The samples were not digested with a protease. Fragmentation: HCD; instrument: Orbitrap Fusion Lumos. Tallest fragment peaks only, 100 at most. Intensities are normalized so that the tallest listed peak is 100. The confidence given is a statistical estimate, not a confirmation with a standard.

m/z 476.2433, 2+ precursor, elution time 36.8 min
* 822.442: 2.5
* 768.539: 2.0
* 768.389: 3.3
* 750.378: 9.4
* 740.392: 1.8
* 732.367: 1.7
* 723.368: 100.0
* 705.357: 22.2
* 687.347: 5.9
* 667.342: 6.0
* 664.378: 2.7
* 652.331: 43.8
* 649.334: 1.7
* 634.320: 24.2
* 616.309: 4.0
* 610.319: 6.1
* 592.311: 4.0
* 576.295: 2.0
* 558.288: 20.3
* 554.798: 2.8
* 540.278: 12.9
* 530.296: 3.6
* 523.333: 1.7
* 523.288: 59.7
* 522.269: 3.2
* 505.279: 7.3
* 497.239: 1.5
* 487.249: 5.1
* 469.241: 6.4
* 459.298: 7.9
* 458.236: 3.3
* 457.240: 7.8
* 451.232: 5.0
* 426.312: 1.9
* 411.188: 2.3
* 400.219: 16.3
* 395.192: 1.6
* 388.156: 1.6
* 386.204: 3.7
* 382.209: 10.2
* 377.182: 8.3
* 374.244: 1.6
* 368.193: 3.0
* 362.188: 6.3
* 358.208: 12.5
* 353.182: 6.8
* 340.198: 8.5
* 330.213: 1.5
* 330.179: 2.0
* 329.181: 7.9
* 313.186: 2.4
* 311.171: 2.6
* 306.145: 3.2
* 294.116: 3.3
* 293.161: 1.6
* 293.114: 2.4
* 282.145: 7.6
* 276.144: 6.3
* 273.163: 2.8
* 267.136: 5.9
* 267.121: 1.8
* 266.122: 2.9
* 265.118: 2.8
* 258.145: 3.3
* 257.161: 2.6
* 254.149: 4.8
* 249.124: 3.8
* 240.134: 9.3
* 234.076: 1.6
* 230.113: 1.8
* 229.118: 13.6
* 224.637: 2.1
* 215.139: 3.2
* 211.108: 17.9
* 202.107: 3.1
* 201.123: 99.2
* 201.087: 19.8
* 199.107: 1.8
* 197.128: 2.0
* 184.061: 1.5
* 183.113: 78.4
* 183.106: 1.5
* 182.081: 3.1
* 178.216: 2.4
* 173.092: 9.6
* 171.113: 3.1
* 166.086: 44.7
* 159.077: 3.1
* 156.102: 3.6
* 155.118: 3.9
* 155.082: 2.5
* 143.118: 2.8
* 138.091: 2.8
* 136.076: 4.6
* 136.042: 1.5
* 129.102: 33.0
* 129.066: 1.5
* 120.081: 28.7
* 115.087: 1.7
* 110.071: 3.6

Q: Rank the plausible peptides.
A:
1. EVAEKAGTF [99%]

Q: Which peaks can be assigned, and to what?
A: F immonium (120.081) | AG internal (129.066) | VA-CO internal (143.118) | GT internal (159.077) | y1 (166.086) | VA internal (171.113) | AE-CO internal (173.092) | AE internal (201.087) | a2 (201.123) | b2-H2O (211.108) | b2 (229.118) | AGT internal (230.113) | EK-H2O internal (240.134) | y2-H2O (249.124) | KAG internal (257.161) | EK internal (258.145) | y2 (267.136) | b3-H2O (282.145) | y3-H2O (306.145) | AEK-H2O internal (311.171) | AEK internal (329.181) | y7-H2O^2+ (353.182) | KAGT internal (358.208) | y7^2+ (362.188) | y4-H2O (377.182) | EKAG internal (386.204) | y4 (395.192) | AEKA internal (400.219) | b4-H2O (411.188) | y5-H2O (505.279) | y5 (523.288) | b6-H2O (610.319) | y6-H2O (634.320) | y6 (652.331) | b7-H2O (667.342) | y7-H2O (705.357) | y7 (723.368) | b8-H2O (768.389) | y8 (822.442)

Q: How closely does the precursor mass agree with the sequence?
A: We calculate m/z 476.2427, so the error is +1.2 ppm.

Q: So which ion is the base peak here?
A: Ion: y7. m/z: 723.368. Corresponds to the last 7 residues (AEKAGTF), charge 1+.

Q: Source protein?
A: Trafficking protein particle complex subunit 4 (TRAPPC4, Q9Y296), residues 207 to 215.

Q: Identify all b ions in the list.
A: b2.